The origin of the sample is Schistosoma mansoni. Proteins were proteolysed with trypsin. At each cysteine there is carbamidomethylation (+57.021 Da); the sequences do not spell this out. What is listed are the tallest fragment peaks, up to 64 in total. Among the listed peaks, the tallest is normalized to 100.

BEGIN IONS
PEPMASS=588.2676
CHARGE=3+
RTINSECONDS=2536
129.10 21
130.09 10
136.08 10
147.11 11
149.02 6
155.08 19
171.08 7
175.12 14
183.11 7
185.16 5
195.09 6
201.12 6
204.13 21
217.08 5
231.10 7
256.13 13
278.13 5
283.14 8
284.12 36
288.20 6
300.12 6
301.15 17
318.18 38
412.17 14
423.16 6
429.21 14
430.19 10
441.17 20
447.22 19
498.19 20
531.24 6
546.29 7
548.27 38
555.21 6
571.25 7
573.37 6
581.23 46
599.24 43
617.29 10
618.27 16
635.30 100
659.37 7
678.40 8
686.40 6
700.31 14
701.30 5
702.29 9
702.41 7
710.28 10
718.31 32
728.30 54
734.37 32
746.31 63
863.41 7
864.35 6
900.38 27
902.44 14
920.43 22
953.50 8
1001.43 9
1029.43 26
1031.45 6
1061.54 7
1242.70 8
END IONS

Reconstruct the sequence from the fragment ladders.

From precursor m/z 588.2676 and charge 3+, the neutral mass comes to 1761.781 Da.

y ladder, read from the C-terminal end, beginning with water plus a proton (19.018):
y1 147.11: +128.09 = K
y2 204.13: +57.02 = G
y3 318.18: +114.05 = N
y4 447.22: +129.04 = E
y5 548.27: +101.05 = T
y6 635.30: +87.03 = S
y7 734.37: +99.07 = V
y8 863.41: +129.04 = E
y9 920.43: +57.02 = G
Intact peptide (MH+) less the final y ion: 842.36 = residues not identified by this step

The b ladder begins at 1.007 (a proton) and is read from the N-terminus:
b 441.17: +440.16 = residues not identified by this step
b 498.19: +57.02 = G
b 599.24: +101.05 = T
b 746.31: +147.07 = F
b 900.38: +154.07 = a mass that would fit G + P
b 1029.43: +129.05 = E

Across the two ladders, b 746.31 to the complement of y 920.43: 97.06 = P

These singly charged ions give only part of the sequence: [440.16]GTFPGEVSTENGK.

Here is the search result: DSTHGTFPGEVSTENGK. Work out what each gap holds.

The gap of 440.16 is DSTH, calculated 440.166.
The peptide's calculated mass is 1761.781 Da.

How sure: high
Fragment assignments: 147.11 -> y1; 204.13 -> y2; 318.18 -> y3; 447.22 -> y4; 548.27 -> y5; 635.30 -> y6; 734.37 -> y7; 863.41 -> y8; 920.43 -> y9; 441.17 -> b4; 498.19 -> b5; 599.24 -> b6; 746.31 -> b7; 900.38 -> b9; 1029.43 -> b10; 129.10 -> y1-H2O; 130.09 -> y1-NH3; 301.15 -> y3-NH3; 429.21 -> y4-H2O; 430.19 -> y4-NH3; 531.24 -> y5-NH3; 617.29 -> y6-H2O; 618.27 -> y6-NH3; 423.16 -> b4-H2O; 581.23 -> b6-H2O; 728.30 -> b7-H2O; 571.25 -> a6; 718.31 -> a7; 1001.43 -> a10; 155.08 -> int. PG; 195.09 -> int. HG; 231.10 -> int. TE; 284.12 -> int. PGE